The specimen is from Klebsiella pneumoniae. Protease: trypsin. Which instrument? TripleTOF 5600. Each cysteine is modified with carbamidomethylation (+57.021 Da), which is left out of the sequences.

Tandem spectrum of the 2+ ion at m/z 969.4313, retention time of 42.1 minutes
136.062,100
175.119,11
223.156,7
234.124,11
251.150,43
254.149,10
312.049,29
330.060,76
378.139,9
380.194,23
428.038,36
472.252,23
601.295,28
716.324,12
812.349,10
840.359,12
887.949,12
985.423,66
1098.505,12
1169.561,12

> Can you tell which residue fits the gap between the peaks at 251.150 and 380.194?
The difference is 129.044, which corresponds to glutamate (E), residue mass 129.043.

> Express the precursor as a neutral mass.
1936.848 Da; that is (m/z − 1.00728) times 2.

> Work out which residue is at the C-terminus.
Arginine [R].

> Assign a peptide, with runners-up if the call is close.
{"LHEEEMALPGDDEPAER": "almost certain, 99%"}

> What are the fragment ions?
ion	m/z
y9	985.423
b2	251.150
y5	601.295
y4	472.252
b3	380.194
b7	840.359
y10	1098.505
y6	716.324
y1	175.119
a2	223.156

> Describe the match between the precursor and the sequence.
The expected m/z is 969.4309, making the error +0.4 ppm.